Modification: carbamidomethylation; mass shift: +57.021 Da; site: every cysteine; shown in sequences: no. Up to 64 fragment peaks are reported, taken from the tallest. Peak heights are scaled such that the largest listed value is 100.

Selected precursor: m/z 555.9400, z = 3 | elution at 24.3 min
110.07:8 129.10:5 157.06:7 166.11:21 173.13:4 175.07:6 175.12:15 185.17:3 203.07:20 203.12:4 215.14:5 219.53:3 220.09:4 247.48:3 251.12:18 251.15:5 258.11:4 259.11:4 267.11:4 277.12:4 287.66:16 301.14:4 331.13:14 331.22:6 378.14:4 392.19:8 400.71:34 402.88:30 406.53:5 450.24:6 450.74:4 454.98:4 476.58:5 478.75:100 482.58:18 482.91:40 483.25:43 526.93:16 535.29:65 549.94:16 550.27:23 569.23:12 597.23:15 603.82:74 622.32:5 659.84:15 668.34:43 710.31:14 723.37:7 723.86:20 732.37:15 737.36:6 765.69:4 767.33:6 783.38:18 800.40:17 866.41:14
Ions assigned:
110.07	imm(H)
166.11	y2++
175.07	a2
175.12	y1
203.07	b2
251.15	HL internal
258.11	QE internal
267.11	EH internal
287.66	y4++
331.13	b3
331.22	y2
392.19	y6-NH3++
400.71	y6++
450.24	y7++
478.75	y8++
526.93	y13+++
535.29	y9++
549.94	parent-H2O+++
550.27	parent-NH3+++
569.23	a5
597.23	b5
603.82	y10++
668.34	y11++
710.31	b6
723.37	y12-H2O++
723.86	y12-NH3++
732.37	y12++
767.33	b7
783.38	y6-NH3
800.40	y6
866.41	b8
Hits:
- SDQEHLGVPENERR	almost certain
Theoretical neutral mass: 1664.7867 Da
Precursor error: +6.9 ppm
Bonds covered: 11 of 13
Residues whose order the peaks leave open: P9-E10, N11-E12

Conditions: The specimen is from Homo sapiens. The experiment used HCD for fragmentation.